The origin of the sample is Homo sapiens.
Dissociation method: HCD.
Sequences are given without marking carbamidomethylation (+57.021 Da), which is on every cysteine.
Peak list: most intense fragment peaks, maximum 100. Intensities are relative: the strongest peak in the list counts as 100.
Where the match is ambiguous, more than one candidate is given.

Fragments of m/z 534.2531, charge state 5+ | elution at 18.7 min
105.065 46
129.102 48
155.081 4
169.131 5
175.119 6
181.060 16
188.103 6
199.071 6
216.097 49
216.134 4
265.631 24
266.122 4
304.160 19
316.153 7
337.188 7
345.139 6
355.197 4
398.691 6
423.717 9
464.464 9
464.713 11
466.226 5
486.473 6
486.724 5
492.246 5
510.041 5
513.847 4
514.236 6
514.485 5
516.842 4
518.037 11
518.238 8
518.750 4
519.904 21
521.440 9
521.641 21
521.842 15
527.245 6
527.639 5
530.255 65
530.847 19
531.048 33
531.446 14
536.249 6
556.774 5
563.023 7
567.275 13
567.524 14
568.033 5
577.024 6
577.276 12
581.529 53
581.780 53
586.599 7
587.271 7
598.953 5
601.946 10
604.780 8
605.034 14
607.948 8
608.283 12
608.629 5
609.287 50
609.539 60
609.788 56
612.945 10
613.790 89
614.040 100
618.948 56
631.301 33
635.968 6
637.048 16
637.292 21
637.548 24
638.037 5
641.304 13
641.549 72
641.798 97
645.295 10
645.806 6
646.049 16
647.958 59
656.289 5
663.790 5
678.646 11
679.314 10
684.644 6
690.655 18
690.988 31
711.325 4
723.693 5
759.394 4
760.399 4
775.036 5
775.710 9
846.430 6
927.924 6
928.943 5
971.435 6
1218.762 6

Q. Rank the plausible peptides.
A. SQEGPVKSPAECREEHSKTPEER
Match confidence: almost certain

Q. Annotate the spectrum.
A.
mz,ion
175.119,y1
188.103,a2
199.071,b2-NH3
216.097,b2
265.631,y4²⁺
304.160,y2
316.153,y5²⁺
345.139,b3
398.691,b8-NH3²⁺
423.717,y7²⁺
492.246,y8²⁺
516.842,y22⁵⁺
519.904,y12³⁺
530.255,y4
530.847,prec-NH3⁵⁺
531.048,prec-NH3⁵⁺ 13C
556.774,y9²⁺
586.599,y14³⁺
607.948,b16³⁺
608.283,b16³⁺ 13C
618.948,y15³⁺
631.301,y5
647.958,y16³⁺
690.655,y17³⁺
690.988,y17³⁺ 13C
759.394,y6
775.036,y20³⁺
846.430,y7
927.924,y15²⁺
971.435,y16²⁺